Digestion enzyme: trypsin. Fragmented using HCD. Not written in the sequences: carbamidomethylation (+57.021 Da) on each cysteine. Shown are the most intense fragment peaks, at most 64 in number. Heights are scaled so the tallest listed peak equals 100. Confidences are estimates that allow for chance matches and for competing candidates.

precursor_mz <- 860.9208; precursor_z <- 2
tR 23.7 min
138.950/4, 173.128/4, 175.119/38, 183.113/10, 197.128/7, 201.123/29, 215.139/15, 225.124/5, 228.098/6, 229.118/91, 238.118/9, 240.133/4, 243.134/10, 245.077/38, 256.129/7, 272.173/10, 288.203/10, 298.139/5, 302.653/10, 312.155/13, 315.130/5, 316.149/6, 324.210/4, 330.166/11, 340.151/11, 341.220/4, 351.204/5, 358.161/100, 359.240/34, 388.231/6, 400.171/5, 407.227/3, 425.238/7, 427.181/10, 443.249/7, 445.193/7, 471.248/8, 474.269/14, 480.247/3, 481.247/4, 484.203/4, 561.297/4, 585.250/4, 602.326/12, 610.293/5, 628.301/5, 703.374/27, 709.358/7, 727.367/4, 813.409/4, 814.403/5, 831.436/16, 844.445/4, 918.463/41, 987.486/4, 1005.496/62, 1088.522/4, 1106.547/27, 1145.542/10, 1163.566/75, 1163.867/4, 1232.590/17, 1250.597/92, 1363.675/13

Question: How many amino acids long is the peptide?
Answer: 16 amino acid residues.

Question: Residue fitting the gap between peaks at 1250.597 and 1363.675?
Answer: The residue mass of leucine or isoleucine (L/I) is 113.084, which matches the gap of 113.078.

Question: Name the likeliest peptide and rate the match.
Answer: {"LDELSGTSSQTQDAIR": "99%"}

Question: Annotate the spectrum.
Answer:
- 175.119: y1 +R
- 288.203: y2 +I
- 359.240: y3 +A
- 474.269: y4 +D
- 602.326: y5 +Q
- 703.374: y6 +T
- 831.436: y7 +Q
- 918.463: y8 +S
- 1005.496: y9 +S
- 1106.547: y10 +T
- 1163.566: y11 +G
- 1250.597: y12 +S
- 1363.675: y13 +L
- 229.118: b2 +LD
- 358.161: b3 +E
- 471.248: b4 +L
- 814.403: y7-NH3
- 987.486: y9-H2O
- 1232.590: y12-H2O
- 340.151: b3-H2O
- 201.123: a2
- 330.166: a3
- 443.249: a4
- 215.139: internal-EL-CO
- 225.124: internal-EL-H2O
- 243.134: internal-EL
- 245.077: internal-DE
- 315.130: internal-QDA
- 445.193: internal-DELS

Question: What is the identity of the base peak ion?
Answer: Peak m/z 358.161 -> b3: the first 3 residues (LDE), charge 1+.

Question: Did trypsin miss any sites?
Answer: No, none.

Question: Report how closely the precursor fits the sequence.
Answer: -0.3 ppm, based on a calculated m/z of 860.9210.

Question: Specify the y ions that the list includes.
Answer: y1, y2, y3, y4, y5, y6, y7, y8, y9, y10, y11, y12 and y13.